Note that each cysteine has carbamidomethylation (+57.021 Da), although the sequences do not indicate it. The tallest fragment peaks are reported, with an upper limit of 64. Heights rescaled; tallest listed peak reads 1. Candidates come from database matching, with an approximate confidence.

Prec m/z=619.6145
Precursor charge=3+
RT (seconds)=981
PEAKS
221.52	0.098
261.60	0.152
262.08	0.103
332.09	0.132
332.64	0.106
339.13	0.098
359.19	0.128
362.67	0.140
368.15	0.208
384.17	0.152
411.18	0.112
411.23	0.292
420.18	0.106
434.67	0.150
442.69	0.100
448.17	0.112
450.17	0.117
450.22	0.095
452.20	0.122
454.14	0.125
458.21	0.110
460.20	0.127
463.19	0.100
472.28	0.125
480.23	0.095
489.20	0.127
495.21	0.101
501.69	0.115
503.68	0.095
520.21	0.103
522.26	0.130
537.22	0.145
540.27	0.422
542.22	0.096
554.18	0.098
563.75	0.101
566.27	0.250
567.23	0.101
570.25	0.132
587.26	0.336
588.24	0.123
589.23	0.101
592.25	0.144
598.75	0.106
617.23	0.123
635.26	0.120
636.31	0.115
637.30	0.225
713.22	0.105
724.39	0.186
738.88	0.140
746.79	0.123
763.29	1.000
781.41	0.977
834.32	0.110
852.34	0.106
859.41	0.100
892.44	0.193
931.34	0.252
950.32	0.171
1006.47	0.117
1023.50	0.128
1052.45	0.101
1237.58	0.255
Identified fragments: 763.29 is b6; 781.41 is y7; 540.27 is y4; 411.23 is y3; 931.34 is b8-NH3; 892.44 is y8-NH3; 724.39 is y6; 570.25 is b5-CH4SO; 522.26 is y4-H2O; 1023.50 is y9; 617.23 is b5-NH3; 1006.47 is y9-NH3; 834.32 is b7; 520.21 is b4; 567.23 is b10^2
Top hit: M(ox)EKDNEANQGAIETYK
Posterior probability: 90%
PTMs: oxidation on M1; Formula: C76H121N21O31S; Theoretical neutral mass: 1855.8258 Da; Error: -2.2 ppm; Matched intensity: 40%; Residues whose order the peaks leave open: M1-D4, N5-E6, N8-Q9, A11-I12, T14-K16

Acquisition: Proteolysis: trypsin. Acquisition instrument: timsTOF Pro.